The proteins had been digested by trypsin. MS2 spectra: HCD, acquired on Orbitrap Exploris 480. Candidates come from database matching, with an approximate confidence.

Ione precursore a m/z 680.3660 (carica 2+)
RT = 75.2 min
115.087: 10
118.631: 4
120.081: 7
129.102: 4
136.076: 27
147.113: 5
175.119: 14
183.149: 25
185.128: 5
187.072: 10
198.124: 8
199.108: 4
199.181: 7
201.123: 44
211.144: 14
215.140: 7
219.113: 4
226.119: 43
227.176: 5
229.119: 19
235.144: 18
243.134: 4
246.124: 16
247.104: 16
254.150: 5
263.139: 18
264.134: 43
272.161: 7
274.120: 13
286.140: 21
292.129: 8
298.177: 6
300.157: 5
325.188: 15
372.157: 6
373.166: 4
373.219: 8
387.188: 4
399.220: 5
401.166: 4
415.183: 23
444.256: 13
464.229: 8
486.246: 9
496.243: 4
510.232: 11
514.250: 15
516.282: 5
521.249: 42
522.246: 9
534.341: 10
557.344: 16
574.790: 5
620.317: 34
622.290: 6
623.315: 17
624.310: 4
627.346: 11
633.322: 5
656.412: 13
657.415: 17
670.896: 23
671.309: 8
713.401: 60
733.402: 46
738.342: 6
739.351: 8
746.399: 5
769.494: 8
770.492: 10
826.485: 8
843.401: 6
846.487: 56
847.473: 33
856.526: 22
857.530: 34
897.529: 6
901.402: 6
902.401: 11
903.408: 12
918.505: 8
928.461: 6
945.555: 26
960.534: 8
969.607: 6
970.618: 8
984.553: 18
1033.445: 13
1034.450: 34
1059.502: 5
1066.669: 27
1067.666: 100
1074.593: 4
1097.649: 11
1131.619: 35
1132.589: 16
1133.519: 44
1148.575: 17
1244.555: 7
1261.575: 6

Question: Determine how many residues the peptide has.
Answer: Residue count: 13.

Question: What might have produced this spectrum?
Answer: DIGEVILVGGMTR
Confidence: fairly high
Other contenders: none found

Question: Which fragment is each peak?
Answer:
y1	175.12
a2	201.12
b2	229.12
b3	286.14
IGE internal	300.16
a4	387.19
b4	415.18
y4	464.23
b5-H2O	496.24
b5	514.25
y5	521.25
y6	620.32
y7	733.40
y8	846.49
y9	945.56
y10	1074.59
y11	1131.62

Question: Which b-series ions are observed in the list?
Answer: b2, b3, b4 and b5.

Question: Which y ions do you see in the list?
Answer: y1, y4, y5, y6, y7, y8, y9, y10 and y11.

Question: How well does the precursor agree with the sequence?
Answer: The theoretical value, m/z 680.3687, yields a relative error of -3.9 ppm.

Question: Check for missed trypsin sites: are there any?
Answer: None present.